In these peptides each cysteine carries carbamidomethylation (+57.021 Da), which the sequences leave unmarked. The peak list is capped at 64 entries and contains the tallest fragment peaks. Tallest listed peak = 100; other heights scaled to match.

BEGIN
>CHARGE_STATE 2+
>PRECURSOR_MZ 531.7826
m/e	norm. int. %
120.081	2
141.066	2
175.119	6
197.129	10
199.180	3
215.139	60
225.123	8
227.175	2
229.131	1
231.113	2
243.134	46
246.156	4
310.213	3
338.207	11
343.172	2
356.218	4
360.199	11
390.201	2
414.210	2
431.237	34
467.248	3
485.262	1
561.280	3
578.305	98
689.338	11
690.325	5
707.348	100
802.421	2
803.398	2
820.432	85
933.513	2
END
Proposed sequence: ELLEFANAR 99%
Modifications: none
Formula: C47H75N13O15
Theoretical neutral mass: 1061.5506 Da
Precursor error: +0.1 ppm
Explained intensity: 97%
Source protein: 4-coumarate--CoA ligase 1-like (LOC113504705, A0A7E5WQ82)
Order not fixed by the main ion series: none
Labelled peaks:
  120.081 imm. F
  175.119 y1
  199.180 int LL-CO
  215.139 a2
  225.123 b2-H2O
  227.175 int LL
  229.131 y2-NH3
  243.134 b2
  246.156 y2
  338.207 b3-H2O
  343.172 y3-NH3
  356.218 b3
  360.199 y3
  390.201 int LEF
  414.210 y4-NH3
  431.237 y4
  467.248 b4-H2O
  485.262 b4
  561.280 y5-NH3
  578.305 y5
  689.338 y6-H2O
  690.325 y6-NH3
  707.348 y6
  802.421 y7-H2O
  803.398 y7-NH3
  820.432 y7
  933.513 y8

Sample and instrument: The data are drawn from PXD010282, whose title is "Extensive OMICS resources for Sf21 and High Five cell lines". The study covers Spodoptera frugiperda and Trichoplusia ni. Sample conditions: strain: High Five; material: cells; extract: tryptic peptides, high pH reversed-phase prefractionated; method: MaxQuant Andromeda peak list, HCD FTMS. Cleaved with trypsin. The peak lists were processed by MaxQuant, which moves fragments of known charge to their 1+ m/z.